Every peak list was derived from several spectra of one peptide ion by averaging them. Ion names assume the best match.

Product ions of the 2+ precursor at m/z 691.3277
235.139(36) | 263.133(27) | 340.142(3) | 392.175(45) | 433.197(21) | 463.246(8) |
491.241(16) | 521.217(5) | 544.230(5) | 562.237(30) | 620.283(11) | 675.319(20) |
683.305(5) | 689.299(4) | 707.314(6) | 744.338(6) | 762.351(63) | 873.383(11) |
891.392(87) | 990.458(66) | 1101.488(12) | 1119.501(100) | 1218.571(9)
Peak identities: y4+ at 433.197; y5+ at 562.237; y6+ at 675.319; y7+ at 762.351; y8+ at 891.392; y9+ at 990.458; y10+ at 1119.501; y11+ at 1218.571; b2+ at 263.133; b3+ at 392.175; b4+ at 491.241; b5+ at 620.283; b6+ at 707.314; y5-H2O+ at 544.230; y7-H2O+ at 744.338; y8-H2O+ at 873.383; y10-H2O+ at 1101.488; b6-H2O+ at 689.299; a2+ at 235.139; a4+ at 463.246
Candidate: YVEVESLEGDNK, very strong
Theoretical neutral mass: 1380.6409 Da
Share of listed intensity explained: 98%

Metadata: Organism: Zea mays. Peptide fragmentation: CID.